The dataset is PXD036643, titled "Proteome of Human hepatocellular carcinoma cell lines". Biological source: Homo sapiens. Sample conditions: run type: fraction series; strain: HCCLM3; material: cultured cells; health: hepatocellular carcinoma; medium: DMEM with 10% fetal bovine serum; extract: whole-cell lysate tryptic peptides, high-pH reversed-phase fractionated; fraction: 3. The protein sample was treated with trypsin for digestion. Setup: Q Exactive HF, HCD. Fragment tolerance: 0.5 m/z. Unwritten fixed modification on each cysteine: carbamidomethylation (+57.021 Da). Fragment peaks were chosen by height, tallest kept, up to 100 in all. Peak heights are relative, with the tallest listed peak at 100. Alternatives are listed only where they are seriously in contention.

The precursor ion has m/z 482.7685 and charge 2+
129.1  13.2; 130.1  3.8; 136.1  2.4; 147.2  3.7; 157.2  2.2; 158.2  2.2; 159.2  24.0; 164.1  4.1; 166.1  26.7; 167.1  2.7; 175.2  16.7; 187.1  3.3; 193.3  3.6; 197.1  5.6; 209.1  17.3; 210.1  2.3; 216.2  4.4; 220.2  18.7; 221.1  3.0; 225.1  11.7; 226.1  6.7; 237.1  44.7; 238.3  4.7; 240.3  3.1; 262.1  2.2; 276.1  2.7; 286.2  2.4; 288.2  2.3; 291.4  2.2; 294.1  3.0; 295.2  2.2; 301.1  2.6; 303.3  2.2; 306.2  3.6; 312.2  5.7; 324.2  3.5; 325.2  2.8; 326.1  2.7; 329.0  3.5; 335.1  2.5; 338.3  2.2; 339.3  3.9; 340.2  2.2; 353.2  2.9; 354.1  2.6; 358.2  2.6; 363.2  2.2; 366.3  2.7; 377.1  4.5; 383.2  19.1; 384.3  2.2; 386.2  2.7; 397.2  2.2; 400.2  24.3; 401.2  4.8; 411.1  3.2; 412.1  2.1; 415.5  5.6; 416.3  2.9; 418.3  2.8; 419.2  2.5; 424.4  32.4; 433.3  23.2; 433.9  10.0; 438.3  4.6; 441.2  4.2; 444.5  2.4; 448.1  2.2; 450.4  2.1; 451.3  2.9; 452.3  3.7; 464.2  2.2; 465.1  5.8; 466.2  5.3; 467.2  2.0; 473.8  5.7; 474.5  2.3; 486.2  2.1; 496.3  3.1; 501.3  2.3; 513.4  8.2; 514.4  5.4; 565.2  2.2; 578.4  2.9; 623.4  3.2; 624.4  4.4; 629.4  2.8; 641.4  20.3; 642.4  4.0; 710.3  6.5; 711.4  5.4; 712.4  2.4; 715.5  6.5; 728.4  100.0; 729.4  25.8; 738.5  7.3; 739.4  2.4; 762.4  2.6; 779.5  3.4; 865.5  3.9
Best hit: VHSQIPQR
Estimated confidence: confident, 99%
Modifications: none; Theoretical neutral mass: 963.5250 Da; Mass error: -2.7 ppm; Matched intensity: 55%; Protein match: DENN domain-containing protein 4B (DENND4B, O75064); Position in protein: 1370-1377; Protein's organism: Homo sapiens; Observed mass: 963.522 Da; Residues the ladder does not order: P6-Q7
Fragment ions:
157.2  y1-H2O
175.2  y1
209.1  a2
220.2  b2-NH3
237.1  b2
286.2  y2-NH3
306.2  b3-H2O
324.2  b3
383.2  y3-NH3
384.3  y3-NH3 13C
400.2  y3
401.2  y3 13C
424.4  y7-H2O 2+
433.3  y7 2+
452.3  b4
496.3  y4-NH3
513.4  y4
565.2  b5
624.4  y5-NH3
641.4  y5
642.4  y5 13C
728.4  y6
729.4  y6 13C
865.5  y7